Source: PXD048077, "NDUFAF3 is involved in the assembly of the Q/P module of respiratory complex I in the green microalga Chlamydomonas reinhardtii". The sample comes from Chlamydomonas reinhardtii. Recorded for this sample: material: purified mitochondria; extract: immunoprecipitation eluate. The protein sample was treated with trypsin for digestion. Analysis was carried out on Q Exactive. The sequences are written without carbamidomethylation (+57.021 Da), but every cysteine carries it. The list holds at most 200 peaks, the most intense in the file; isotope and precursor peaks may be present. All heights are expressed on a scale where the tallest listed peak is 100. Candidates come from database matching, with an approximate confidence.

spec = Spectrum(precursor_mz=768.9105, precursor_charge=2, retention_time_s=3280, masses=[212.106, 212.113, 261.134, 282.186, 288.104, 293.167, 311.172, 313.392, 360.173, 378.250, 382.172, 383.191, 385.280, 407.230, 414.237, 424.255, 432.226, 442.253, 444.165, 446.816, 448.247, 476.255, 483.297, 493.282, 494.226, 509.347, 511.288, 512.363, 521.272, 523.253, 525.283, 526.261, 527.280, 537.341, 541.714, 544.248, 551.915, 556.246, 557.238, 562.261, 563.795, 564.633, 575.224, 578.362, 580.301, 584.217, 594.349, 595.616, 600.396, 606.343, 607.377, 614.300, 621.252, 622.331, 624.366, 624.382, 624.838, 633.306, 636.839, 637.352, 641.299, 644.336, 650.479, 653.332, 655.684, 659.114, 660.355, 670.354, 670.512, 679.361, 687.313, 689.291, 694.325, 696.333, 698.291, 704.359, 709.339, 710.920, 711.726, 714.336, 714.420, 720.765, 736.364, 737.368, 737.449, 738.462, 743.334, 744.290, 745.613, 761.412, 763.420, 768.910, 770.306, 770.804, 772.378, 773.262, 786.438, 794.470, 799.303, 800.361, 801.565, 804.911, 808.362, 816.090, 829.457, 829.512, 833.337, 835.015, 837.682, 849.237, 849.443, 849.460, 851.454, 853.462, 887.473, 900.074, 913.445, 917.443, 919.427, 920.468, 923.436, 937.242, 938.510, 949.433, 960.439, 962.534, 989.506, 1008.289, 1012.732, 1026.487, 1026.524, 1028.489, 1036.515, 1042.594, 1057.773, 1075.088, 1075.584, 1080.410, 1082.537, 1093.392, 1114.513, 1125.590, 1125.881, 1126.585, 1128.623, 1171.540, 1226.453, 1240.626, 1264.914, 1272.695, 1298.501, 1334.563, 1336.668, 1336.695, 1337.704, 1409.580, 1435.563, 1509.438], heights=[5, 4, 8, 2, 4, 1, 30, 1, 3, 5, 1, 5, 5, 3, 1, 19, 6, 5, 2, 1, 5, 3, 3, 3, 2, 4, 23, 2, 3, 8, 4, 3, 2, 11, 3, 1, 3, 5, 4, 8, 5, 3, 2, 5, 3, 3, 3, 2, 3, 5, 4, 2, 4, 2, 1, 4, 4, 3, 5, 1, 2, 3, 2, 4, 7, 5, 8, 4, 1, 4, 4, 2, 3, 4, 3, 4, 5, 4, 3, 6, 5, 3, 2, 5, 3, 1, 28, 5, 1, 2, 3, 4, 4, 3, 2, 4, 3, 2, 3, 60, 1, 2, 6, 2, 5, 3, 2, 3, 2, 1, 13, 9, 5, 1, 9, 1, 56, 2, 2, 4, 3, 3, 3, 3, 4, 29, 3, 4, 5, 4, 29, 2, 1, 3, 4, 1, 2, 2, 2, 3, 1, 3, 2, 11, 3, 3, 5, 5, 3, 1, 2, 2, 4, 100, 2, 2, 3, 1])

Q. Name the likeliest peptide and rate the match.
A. SLPNVILGGYGM[Oxidation]TAK
ID confidence: very strong
Lower-ranked matches: none found

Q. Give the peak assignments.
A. 1336.695 [y13], 800.361 [y8], 913.445 [y9], 311.172 [internal PNV], 1026.524 [y10], 962.534 [y10-CH4SO], 743.334 [y7], 511.288 [b5], 424.255 [internal LPNV], 849.443 [y9-CH4SO], 537.341 [internal PNVIL], 523.253 [y5], 768.910 [prec²⁺], 624.382 [b6], 737.449 [b7], 1125.590 [y11], 493.282 [b5-H2O], 1337.704 [y13 iso1], 736.364 [y8-CH4SO], 794.470 [b8], 1272.695 [y13-CH4SO]

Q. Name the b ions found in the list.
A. b5, b6, b7 and b8.

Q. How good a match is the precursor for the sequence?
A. Referenced to the computed m/z of 768.9082, the error is +3.0 ppm.

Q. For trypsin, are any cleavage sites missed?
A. Zero missed sites.

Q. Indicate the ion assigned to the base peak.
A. The peak at m/z 1336.695 is y13: the last 13 residues (PNVILGGYGMTAK), charge 1+.